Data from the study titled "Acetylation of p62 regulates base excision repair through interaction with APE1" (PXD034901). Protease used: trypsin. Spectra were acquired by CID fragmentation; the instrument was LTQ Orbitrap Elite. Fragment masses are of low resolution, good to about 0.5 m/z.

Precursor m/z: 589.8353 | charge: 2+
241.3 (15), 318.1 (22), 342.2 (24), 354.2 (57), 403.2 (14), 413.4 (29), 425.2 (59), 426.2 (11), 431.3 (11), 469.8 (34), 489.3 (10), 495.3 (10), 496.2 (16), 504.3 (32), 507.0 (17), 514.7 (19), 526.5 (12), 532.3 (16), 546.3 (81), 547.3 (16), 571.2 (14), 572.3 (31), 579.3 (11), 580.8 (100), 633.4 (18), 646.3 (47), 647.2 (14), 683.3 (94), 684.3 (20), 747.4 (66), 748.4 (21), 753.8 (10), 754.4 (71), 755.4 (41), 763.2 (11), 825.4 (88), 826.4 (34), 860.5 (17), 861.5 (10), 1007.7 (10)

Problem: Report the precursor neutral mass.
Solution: It is 1177.656 Da, since (m/z − 1.00728) × 2 gives that value.

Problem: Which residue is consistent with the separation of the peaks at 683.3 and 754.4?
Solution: The separation is 71.1, consistent with alanine (A) at residue mass 71.0.

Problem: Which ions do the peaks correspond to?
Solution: y4 at 489.3 | y5 at 546.3 | y6 at 683.3 | y6 2+ at 342.2 | y7 at 754.4 | y8 at 825.4 | y8 2+ at 413.4 | y9 2+ at 469.8 | y10 2+ at 526.5 | b2 at 241.3 | b3 at 354.2 | b4 at 425.2 | b5 at 496.2 | b6 at 633.4 | prec-H2O 2+ at 580.8 | b4 M+1 at 426.2 | y5 M+1 at 547.3 | y6 M+1 at 684.3 | y7 M+1 at 755.4 | y8 M+1 at 826.4

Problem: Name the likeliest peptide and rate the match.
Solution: (fo)-VLIAAHGNSLR
Estimated probability: 0.90

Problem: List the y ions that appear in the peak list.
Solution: y4, y5, y6, y7, y8, y9 and y10.

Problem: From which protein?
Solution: Phosphoglycerate mutase 2 (PGAM2, P15259), residues 181 to 191 (other genes whose proteins hold it: 1).

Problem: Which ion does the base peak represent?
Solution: m/z 580.8 is prec-H2O 2+: the whole peptide after loss of water.

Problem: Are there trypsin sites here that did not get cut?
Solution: None.